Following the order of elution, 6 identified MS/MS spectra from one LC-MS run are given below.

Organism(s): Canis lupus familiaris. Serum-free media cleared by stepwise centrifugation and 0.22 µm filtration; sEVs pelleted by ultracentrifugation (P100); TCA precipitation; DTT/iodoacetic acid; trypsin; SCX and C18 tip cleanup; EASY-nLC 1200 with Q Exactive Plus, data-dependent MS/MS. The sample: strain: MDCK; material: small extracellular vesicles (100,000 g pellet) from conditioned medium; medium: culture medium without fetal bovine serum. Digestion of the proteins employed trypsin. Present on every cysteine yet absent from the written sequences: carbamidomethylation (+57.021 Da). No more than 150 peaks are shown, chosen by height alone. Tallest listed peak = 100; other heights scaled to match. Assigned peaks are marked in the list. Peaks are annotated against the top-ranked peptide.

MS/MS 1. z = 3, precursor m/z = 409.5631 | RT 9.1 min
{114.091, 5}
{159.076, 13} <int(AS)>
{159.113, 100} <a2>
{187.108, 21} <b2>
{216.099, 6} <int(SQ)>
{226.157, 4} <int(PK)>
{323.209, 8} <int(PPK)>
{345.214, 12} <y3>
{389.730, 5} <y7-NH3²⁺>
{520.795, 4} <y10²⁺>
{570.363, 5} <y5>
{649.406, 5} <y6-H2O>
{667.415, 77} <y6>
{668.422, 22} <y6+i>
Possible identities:
- SVASSQPPKPTK (confidence 90%)
PTMs: none; Mass error: +0.7 ppm; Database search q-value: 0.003; Organism: Canis lupus

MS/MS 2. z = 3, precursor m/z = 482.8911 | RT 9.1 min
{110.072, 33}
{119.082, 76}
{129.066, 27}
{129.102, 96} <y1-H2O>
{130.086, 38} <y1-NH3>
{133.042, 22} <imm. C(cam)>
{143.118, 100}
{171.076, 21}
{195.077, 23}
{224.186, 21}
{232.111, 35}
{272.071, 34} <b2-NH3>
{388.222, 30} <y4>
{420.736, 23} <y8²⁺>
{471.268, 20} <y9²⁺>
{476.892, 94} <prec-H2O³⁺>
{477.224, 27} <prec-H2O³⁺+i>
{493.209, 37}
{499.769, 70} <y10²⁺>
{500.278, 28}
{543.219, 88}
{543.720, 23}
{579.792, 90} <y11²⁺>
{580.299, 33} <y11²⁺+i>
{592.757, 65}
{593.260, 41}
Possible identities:
- QCCGTRPQAPSGK (confidence 90%)
PTMs: only the fixed ones; Mass error: +0.8 ppm; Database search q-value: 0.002; Organism: Canis lupus

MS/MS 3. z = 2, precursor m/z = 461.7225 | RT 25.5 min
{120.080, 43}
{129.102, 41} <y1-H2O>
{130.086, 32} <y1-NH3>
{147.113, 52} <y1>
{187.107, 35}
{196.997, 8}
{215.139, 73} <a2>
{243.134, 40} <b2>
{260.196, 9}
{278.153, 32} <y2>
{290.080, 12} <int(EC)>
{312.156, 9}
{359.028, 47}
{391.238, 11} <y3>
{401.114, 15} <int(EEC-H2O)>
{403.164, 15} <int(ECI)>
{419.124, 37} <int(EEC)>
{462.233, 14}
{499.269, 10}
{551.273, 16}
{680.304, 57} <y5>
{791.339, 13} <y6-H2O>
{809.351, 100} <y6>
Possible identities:
- IEECIMK (confidence 99%)
PTMs: only the fixed ones; Mass error: +0.5 ppm; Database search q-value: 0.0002

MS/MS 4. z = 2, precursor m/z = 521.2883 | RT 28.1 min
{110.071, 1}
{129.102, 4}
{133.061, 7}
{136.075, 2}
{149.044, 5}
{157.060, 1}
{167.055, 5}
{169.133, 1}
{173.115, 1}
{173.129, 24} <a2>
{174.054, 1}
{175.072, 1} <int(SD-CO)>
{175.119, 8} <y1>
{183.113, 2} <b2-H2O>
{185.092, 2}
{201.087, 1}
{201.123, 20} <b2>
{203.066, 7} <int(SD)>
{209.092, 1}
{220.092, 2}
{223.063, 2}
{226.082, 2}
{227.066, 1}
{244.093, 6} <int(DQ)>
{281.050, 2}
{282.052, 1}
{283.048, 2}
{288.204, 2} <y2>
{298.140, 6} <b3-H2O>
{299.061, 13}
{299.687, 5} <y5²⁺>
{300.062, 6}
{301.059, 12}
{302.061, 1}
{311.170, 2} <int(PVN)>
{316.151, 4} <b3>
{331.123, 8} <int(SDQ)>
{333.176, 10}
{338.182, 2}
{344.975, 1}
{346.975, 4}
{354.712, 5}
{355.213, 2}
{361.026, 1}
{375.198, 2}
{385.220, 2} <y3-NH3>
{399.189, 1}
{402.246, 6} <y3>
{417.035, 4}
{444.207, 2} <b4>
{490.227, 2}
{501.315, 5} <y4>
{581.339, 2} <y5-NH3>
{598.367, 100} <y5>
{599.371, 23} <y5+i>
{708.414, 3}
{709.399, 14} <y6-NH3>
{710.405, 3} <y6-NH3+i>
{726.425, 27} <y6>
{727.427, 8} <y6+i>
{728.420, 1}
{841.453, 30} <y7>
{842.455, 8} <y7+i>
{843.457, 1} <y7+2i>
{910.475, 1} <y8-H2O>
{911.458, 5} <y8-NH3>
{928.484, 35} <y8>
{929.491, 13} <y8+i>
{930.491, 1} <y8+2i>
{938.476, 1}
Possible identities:
- ISDQPVNLR (confidence 99%)
PTMs: none; Mass error: +0.6 ppm; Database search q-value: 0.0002; Organism: Canis lupus

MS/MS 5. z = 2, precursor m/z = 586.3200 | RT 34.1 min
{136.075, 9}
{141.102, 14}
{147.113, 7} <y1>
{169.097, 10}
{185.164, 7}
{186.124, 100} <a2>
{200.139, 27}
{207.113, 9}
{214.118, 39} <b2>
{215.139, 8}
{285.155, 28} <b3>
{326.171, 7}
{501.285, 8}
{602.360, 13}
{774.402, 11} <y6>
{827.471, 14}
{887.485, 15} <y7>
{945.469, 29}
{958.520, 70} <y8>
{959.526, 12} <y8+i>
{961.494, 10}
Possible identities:
- NVAIQQELEK (confidence 90%)
PTMs: none; Mass error: +0.8 ppm; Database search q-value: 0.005; Organism: Canis lupus

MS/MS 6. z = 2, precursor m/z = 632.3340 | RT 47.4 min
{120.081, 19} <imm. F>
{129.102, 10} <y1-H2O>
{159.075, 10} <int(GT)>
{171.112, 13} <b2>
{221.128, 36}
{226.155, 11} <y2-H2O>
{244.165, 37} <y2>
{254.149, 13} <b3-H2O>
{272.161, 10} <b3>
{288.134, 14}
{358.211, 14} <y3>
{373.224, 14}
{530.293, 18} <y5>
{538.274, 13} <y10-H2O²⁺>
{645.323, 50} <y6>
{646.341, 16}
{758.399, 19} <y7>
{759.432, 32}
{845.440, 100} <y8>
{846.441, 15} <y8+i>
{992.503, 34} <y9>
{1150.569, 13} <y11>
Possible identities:
- LGTFSLDATNPK (confidence 99%)
PTMs: none; Mass error: +2.2 ppm; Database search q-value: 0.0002